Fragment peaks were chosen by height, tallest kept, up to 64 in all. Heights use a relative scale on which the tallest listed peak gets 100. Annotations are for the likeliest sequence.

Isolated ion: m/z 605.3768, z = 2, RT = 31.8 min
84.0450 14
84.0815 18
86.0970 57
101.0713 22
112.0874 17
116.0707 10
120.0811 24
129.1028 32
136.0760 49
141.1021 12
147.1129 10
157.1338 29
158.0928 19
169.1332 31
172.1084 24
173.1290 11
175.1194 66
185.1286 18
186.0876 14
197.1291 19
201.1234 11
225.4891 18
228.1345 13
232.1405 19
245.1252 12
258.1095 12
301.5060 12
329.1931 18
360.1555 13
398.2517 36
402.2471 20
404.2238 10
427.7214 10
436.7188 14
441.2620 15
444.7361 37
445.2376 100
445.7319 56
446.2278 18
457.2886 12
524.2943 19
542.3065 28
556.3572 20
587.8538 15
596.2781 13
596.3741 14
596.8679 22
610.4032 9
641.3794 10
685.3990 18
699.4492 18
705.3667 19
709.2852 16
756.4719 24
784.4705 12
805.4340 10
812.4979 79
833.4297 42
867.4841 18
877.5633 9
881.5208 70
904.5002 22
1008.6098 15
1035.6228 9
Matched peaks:
mz,ion
86.0970,imm(L/I)
112.0874,imm(R-NH3)
157.1338,a_2
158.0928,y_1-NH3
175.1194,y_1
185.1286,b_2
245.1252,y_2-NH3
398.2517,b_4
404.2238,y_4
596.3741,parent-H2O++
596.8679,parent-NH3++
812.4979,y_8
877.5633,b_9
1035.6228,b_11
First choice: ALGRPVLVAASR, high
PTMs: none
Elemental formula: C53H96N18O14
Intensity explained: 27%
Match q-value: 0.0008
Order not shown by the fragments: A1-L2, G3-R4, P5-V8, A10-S11
Further peaks fit a co-eluting peptide: RVGGATYQVPVEVKPGR, charge 3, m/z 605.01; its peaks: y_2 232.1405, y_3 329.1931, y_4 457.2886, b_6 542.3065, y_5 556.3572, y_6 685.3990, b_7 705.3667, y_7 784.4705, b_8 833.4297, y_8 881.5208

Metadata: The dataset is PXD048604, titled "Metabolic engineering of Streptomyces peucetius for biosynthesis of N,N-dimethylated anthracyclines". Taxon: Streptomyces peucetius subsp. caesius. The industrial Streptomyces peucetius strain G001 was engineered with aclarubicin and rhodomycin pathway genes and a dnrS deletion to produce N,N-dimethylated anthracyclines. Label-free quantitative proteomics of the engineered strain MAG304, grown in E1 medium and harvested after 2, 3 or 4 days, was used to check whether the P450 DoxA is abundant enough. The digestion used trypsin. Mass spectrometer: Q Exactive HF. Fragmentation method: HCD.